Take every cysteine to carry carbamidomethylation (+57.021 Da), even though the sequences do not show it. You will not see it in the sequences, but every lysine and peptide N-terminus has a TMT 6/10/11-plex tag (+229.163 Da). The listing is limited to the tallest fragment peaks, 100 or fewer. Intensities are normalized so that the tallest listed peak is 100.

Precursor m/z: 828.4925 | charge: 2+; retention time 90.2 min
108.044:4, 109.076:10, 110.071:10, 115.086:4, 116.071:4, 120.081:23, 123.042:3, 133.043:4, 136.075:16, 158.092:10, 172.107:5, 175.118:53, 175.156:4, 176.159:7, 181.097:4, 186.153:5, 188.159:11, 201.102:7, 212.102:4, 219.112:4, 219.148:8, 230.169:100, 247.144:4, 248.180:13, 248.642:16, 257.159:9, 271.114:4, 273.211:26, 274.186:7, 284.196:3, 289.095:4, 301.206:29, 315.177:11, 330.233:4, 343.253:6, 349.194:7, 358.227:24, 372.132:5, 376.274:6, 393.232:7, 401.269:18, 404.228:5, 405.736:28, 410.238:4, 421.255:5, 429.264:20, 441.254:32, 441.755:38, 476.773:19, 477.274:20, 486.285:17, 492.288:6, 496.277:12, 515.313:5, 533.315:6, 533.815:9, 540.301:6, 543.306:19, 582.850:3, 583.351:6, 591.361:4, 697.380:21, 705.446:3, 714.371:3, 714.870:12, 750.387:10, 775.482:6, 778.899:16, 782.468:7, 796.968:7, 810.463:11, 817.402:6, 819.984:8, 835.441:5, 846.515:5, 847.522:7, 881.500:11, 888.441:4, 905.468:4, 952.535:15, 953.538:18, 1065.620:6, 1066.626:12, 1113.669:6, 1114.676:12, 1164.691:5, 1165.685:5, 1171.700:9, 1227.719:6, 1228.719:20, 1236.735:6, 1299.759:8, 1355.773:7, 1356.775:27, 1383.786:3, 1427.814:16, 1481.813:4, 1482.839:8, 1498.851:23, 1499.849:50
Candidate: AGAGGPGLAALVAFVR (99%)
Calculated monoisotopic mass: 1654.9722 Da; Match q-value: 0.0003; Protein match: Methylthioribose-1-phosphate isomerase (Mri1, Q9CQT1); Position in protein: 65-80; Protein's organism: Mus musculus; Precursor neutral mass: 1654.970 Da
Peak assignments: {"F immonium": 120.081, "y(1)-NH3": 158.092, "y(1)": 175.118, "int GGP": 212.102, "intact tag": 230.169, "y(2)-NH3": 257.159, "a(1)": 273.211, "y(2)": 274.186, "int ALV": 284.196, "b(1)": 301.206, "a(2)": 330.233, "b(2)": 358.227, "a(3)": 401.269, "y(3)-NH3": 404.228, "int PGLAA": 410.238, "y(3)": 421.255, "b(3)": 429.264, "b(4)": 486.285, "y(4)": 492.288, "a(5)": 515.313, "b(5)": 543.306, "y(5)": 591.361, "b(7)": 697.380, "y(7)": 775.482, "a(8)": 782.468, "b(8)": 810.463, "precursor-NH3++": 819.984, "y(8)": 846.515, "b(9)": 881.500, "b(10)": 952.535, "b(10) iso1": 953.538, "b(11)": 1065.620, "y(11)": 1113.669, "b(12)": 1164.691, "b(12) iso1": 1165.685, "y(13)": 1227.719, "y(15)": 1355.773}

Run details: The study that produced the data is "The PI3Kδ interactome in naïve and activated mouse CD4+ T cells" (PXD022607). Origin (species): Mus musculus. Experimental condition: material: CD4+ T cell blasts; extract: streptavidin affinity purification; mixed: p110δ-AviTag vs control pull-down, unstimulated vs TCR-stimulated. Protein digestion was performed with trypsin. Setup: Q Exactive Plus, HCD.